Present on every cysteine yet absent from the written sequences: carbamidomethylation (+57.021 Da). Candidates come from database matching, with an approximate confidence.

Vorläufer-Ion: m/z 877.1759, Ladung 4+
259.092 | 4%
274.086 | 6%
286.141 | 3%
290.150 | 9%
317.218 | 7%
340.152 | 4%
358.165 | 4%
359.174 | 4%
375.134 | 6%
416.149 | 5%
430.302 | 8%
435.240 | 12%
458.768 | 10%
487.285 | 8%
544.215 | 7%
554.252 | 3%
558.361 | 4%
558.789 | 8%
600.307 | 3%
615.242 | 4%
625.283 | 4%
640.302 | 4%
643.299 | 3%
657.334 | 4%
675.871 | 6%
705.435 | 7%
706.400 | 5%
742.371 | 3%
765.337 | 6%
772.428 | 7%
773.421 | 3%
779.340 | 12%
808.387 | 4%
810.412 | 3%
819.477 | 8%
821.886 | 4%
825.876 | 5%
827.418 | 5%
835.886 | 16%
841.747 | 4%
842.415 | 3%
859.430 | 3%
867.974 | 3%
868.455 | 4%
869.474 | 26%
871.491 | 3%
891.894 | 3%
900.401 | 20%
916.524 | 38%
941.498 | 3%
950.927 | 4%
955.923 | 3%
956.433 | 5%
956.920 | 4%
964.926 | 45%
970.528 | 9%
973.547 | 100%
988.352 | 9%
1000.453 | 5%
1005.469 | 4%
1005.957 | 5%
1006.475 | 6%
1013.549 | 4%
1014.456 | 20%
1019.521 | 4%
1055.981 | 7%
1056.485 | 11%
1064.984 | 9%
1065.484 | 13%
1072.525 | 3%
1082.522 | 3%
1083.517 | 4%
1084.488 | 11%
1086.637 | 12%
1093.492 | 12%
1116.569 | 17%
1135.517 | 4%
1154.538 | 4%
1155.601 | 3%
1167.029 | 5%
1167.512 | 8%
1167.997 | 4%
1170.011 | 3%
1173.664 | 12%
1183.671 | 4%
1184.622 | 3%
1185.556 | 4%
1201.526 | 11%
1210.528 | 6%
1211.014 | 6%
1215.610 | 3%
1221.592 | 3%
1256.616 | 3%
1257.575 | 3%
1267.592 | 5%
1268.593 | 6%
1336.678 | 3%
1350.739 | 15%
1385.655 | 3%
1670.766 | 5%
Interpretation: YDHQAEEDLRNWIEEVTGM[Oxidation]SIGPNFQLGLK 0.99
Molecular formula: C154H233N41O51S
Calculated monoisotopic mass: 3504.6620 Da
Error: +3.6 ppm
Bonds covered: 20 of 29
Protein match: Calponin-3 (CNN3, Q15417)
Measured neutral mass: 3504.674 Da
Order not fixed by the main ion series: Y1-H3, E6-D8, L9-W12, G28-K30
Interpreted peaks: internal-EE = 259.092; y3 = 317.218; internal-PNF = 359.174; b3 = 416.149; y4 = 430.302; y8(2+) = 458.768; y9(2+) = 487.285; b4 = 544.215; y5 = 558.361; b5 = 615.242; internal-PNFQLG = 657.334; y6 = 705.435; b12(2+) = 779.340; y7 = 819.477; b13(2+) = 835.886; b14-17(2+) = 891.894; b14(2+) = 900.401; y8 = 916.524; b15-18(2+) = 955.923; b15-18(2+) M+1 = 956.433; b15(2+) = 964.926; y9 = 973.547; b8 = 988.352; b16-18(2+) = 1005.469; b16-17(2+) = 1005.957; b16(2+) = 1014.456; b17-18(2+) = 1055.981; b17-17(2+) = 1056.485; b17(2+) = 1064.984; b17(2+) M+1 = 1065.484; b18-18(2+) = 1084.488; y10 = 1086.637; b18(2+) = 1093.492; y20-17(2+) = 1116.569; b19(2+) = 1167.029; y11 = 1173.664; b20-18(2+) = 1201.526; b20(2+) = 1210.528; b13 = 1670.766

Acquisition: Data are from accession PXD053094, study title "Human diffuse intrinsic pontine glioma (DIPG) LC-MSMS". The biological source of the sample is Homo sapiens. Sample conditions: material: anti-Flag immunoprecipitate from whole-cell lysate; extract: Flag affinity pull-down, SDS-PAGE gel bands. Digestion protease: trypsin. Recorded with HCD fragmentation (instrument: Q Exactive HF).